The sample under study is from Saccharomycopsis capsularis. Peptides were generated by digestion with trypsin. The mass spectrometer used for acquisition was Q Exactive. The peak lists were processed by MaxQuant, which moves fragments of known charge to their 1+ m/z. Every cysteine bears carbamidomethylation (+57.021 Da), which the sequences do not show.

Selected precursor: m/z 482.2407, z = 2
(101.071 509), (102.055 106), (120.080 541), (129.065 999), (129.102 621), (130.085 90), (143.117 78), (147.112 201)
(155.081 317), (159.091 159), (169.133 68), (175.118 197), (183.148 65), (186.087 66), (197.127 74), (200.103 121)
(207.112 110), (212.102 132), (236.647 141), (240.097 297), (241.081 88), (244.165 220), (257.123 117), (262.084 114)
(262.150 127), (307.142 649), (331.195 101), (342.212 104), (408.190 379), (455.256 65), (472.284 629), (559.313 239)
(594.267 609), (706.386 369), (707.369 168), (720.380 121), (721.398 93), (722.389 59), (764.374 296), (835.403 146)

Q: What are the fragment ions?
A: y1 = 147.112, y2 = 307.142, y3 = 408.190, y4 = 594.267, y6 = 764.374, y7 = 835.403, b2 = 129.065, b3 = 200.103, b4 = 257.123, y1-H2O = 129.102, y1-NH3 = 130.085, a2 = 101.071, internal-TC = 262.084, imm(W) = 159.091

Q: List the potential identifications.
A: GAAGIWTCK
Estimated probability: 99%

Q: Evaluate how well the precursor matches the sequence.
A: m/z (calc) = 482.2395; error = +2.6 ppm.

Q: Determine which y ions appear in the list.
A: y1, y2, y3, y4, y6 and y7.

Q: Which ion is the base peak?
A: The signal at m/z 129.065 is annotated b2: the first 2 residues (GA), charge 1+.